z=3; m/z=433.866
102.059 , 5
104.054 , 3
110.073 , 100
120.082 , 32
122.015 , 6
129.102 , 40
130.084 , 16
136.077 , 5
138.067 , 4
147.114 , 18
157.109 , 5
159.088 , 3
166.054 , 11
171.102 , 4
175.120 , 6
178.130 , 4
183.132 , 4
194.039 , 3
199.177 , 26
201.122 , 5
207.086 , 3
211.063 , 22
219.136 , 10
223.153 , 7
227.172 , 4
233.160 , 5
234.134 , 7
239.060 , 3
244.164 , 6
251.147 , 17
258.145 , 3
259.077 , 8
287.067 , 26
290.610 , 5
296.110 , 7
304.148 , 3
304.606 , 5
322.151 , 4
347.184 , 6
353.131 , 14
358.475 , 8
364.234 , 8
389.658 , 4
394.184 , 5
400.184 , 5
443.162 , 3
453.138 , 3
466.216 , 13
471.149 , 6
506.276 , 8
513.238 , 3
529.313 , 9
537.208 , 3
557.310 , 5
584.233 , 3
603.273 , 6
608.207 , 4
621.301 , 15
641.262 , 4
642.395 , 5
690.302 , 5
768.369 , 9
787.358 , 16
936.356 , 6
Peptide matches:
1. LLHC[Methylthio]PSHLGC[Methylthio]K - confident
Modifications: methylthio (MMTS) blocking on C4 and methylthio (MMTS) blocking on C10
Chemical formula: C54H90N16O13S4
Matched intensity: 50%
Measured neutral mass: 1298.576 Da
Residues whose order the peaks leave open: none
Labelled peaks:
147.114: y1
296.110: y2
353.131: y3
466.216: y4
603.273: y5
690.302: y6
787.358: y7
394.184: y7 2+
936.356: y8
537.208: y9 2+
358.475: y9 3+
227.172: b2
364.234: b3
513.238: b4
129.102: y1-H2O
130.084: y1-NH3
199.177: a2
322.151: internal-PSH
471.149: internal-HC[Methylthio]PS
110.073: immonium H

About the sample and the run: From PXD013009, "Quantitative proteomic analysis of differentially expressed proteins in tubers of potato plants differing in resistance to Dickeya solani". Material from Solanum tuberosum was analysed. Conditions of this sample: material: tuber tissue. Digest: trypsin. Recorded on Q Exactive.